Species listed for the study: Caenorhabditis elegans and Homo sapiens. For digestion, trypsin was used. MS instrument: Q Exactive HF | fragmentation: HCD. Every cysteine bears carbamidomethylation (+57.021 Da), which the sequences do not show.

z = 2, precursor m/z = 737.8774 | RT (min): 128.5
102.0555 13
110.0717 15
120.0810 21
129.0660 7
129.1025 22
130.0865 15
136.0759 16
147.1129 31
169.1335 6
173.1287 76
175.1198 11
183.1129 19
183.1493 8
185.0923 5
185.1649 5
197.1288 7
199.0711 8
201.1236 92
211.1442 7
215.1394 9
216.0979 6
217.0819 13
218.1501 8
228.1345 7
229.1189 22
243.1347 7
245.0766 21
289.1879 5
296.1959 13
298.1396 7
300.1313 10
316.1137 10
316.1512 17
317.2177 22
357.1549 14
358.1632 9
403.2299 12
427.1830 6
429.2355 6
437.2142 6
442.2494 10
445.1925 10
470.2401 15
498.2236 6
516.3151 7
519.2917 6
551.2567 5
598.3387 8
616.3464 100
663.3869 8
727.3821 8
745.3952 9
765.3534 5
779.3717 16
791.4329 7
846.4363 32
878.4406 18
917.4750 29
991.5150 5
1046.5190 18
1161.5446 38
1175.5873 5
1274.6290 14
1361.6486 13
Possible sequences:
* ISLDEATEPW(ox)GIK (0.85)
Modifications: oxidation on W10
Chemical formula: C66H103N15O23
Monoisotopic mass: 1473.7351 Da
Mass error: +3.5 ppm
Share of listed intensity explained: 71%
Source protein: Stomatin-1 (sto-1, Q19200)
Location: 185-197
Peak labels:
147.1129,y1
317.2177,y3
519.2917,y4
616.3464,y5
745.3952,y6
846.4363,y7
917.4750,y8
1046.5190,y9
1161.5446,y10
1274.6290,y11
1361.6486,y12
201.1236,b2
429.2355,b4
129.1025,y1-H2O
130.0865,y1-NH3
727.3821,y6-H2O
183.1129,b2-H2O
296.1959,b3-H2O
173.1287,a2
217.0819,internal-DE-CO
229.1189,internal-LD
245.0766,internal-DE
298.1396,internal-SLD-H2O
316.1137,internal-DEA
316.1512,internal-SLD
357.1549,internal-PW(ox)G
358.1632,internal-LDE
445.1925,internal-SLDE
470.2401,internal-PW(ox)GI
102.0555,E immonium